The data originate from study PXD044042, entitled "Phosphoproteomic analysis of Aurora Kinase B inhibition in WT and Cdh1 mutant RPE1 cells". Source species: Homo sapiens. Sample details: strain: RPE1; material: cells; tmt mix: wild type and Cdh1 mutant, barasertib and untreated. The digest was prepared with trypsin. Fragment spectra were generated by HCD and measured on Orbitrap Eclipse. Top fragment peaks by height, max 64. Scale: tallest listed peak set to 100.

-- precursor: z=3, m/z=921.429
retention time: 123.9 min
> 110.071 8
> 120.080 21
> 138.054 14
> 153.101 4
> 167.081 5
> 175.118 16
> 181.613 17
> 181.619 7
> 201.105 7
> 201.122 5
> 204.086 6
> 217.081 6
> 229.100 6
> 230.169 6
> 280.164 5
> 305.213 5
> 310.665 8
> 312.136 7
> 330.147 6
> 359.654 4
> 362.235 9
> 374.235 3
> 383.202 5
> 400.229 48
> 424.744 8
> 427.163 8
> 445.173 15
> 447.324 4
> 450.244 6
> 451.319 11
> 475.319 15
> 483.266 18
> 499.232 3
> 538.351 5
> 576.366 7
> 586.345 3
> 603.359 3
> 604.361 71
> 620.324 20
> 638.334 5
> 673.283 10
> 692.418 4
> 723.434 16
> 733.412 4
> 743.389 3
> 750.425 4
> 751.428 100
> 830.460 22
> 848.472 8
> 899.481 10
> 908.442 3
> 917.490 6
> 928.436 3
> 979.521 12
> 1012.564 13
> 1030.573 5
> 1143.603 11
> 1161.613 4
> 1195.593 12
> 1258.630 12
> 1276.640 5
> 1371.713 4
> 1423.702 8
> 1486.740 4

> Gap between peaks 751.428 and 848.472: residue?
The gap is 97.044, which matches proline (P), residue mass 97.053.

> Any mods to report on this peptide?
Yes. To be listed: a TMTpro tag on the N-terminus, phosphorylation on T7 and phosphorylation on T17.

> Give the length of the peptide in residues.
20 residues.

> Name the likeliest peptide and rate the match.
(+304.21)-GLEFPMT(+79.97)DLDMLSPIHT(+79.97)PQR
Confidence: high, 90%
Other possibilities: (+304.21)-GLEFPMTDLDMLS(+79.97)PIHT(+79.97)PQR [very low, 5%]
The peaks do not settle the modification site.

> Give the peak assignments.
110.071  imm. H
120.080  imm. F
175.118  y1
201.105  int. PM-CO
201.122  int. LS
229.100  int. PM
305.213  cleaved tag
310.665  y5-H3PO4++
359.654  y5++
362.235  b1
383.202  y3-NH3
400.229  y3
447.324  a2
475.319  b2
483.266  y4-H3PO4
499.232  y8-H2O++
576.366  a3
586.345  b3-H2O
604.361  b3
620.324  y5-H3PO4
723.434  a4
733.412  b4-H2O
751.428  b4
848.472  b5
917.490  y8-H3PO4
928.436  y7
979.521  b6
1030.573  y9-H3PO4
1161.613  y10-H3PO4
1276.640  y11-H3PO4

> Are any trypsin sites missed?
The peptide contains none.

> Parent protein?
Target of Myb1 membrane trafficking protein (TOM1, O60784), residues 148 to 167.

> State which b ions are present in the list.
b1, b2, b3, b4, b5 and b6.